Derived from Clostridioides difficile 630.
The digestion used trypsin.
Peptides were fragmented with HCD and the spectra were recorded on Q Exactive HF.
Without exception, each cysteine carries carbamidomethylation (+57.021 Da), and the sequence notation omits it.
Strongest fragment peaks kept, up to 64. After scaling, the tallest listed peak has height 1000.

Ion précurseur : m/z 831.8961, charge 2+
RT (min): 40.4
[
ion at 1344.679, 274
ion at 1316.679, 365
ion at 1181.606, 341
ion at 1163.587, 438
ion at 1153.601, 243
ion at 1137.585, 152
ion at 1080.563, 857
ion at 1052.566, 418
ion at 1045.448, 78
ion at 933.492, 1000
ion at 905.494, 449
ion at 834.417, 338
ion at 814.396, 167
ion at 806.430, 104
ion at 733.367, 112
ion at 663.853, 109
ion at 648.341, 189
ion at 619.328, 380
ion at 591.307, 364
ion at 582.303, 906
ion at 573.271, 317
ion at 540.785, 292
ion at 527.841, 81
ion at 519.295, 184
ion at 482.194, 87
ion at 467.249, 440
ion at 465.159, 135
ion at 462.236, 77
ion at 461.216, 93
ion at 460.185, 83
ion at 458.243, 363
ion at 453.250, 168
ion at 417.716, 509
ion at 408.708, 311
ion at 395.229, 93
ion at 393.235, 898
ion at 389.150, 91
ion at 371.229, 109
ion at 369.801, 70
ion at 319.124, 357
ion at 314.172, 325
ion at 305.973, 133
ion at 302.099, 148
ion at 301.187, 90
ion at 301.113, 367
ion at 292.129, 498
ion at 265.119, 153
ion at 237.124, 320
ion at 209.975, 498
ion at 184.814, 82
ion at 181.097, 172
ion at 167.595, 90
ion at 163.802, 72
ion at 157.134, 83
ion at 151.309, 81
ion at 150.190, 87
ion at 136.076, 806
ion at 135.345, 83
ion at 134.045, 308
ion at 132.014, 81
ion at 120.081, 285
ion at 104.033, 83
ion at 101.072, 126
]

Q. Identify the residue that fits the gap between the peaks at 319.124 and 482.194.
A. A residue mass of 163.063, that of tyrosine (Y), matches the observed gap of 163.070.

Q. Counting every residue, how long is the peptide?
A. Peptide length = 14 residues.

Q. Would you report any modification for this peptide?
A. No, there is none to report.

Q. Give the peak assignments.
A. 134.045 -> y(1) | 319.124 -> y(3) | 482.194 -> y(4) | 393.235 -> b(3) | 619.328 -> b(5) | 733.367 -> b(6) | 834.417 -> b(7) | 417.716 -> b(7)++ | 933.492 -> b(8) | 467.249 -> b(8)++ | 1080.563 -> b(9) | 540.785 -> b(9)++ | 1181.606 -> b(10) | 591.307 -> b(10)++ | 1344.679 -> b(11) | 301.113 -> y(3)-H2O | 302.099 -> y(3)-NH3 | 465.159 -> y(4)-NH3 | 408.708 -> b(7)-H2O++ | 458.243 -> b(8)-H2O++ | 1163.587 -> b(10)-H2O | 582.303 -> b(10)-H2O++ | 806.430 -> a(7) | 905.494 -> a(8) | 1052.566 -> a(9) | 1316.679 -> a(11) | 237.124 -> int. TY-CO | 265.119 -> int. TY | 292.129 -> int. YQ | 462.236 -> int. NTVF | 101.072 -> immonium Q | 120.081 -> immonium F | 136.076 -> immonium Y

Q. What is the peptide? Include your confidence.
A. RVHPENTVFTYQGD
Posterior probability: 0.99
Other possibilities: nothing close